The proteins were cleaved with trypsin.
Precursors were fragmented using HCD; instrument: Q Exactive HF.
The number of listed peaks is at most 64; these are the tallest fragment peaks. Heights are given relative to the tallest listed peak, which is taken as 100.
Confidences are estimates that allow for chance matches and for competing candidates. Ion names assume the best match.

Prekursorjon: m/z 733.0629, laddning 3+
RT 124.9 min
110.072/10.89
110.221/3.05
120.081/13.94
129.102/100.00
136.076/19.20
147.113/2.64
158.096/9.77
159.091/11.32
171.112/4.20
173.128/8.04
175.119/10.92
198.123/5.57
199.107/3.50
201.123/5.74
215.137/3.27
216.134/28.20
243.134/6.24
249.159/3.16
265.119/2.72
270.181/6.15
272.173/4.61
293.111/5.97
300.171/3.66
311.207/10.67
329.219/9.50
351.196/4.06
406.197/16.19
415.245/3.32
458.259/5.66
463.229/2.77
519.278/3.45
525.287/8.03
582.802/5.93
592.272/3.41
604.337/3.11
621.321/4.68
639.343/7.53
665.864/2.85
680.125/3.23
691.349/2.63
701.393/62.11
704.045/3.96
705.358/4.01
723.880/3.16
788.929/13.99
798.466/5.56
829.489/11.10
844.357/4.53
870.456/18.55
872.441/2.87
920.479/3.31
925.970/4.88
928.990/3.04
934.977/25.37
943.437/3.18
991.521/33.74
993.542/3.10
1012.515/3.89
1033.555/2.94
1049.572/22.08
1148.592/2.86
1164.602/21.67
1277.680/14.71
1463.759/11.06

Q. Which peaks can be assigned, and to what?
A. immonium Y 136.076, immonium W 159.091, internal SL-CO 173.128, y1 175.119, b2-H2O 198.123, b2-NH3 199.107, internal SL 201.123, internal LE-CO 215.137, b2 216.134, internal LE 243.134, internal EY-CO 265.119, internal IW-CO 272.173, internal EY 293.111, internal IW 300.171, b3-H2O 311.207, b3 329.219, y6 2+ 351.196, internal LEY 406.197, y7 2+ 415.245, b4 458.259, internal YIW 463.229, internal LEYI 519.278, y9 2+ 525.287, y10 2+ 582.802, internal EYIW 592.272, y5 604.337, b5 621.321, y11 2+ 639.343, y6 701.393, y17 3+ 704.045, y12-NH3 2+ 723.880, y13 2+ 788.929, y7 829.489, y14 2+ 870.456, b7 920.479, y15-H2O 2+ 925.970, y15 2+ 934.977, y16 2+ 991.521, b8 1033.555, y9 1049.572, b9 1148.592, y10 1164.602, y11 1277.680, y12 1463.759

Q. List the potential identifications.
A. SKLEYIWLDGYKPTQSLR
Assignment confidence: very strong, 99%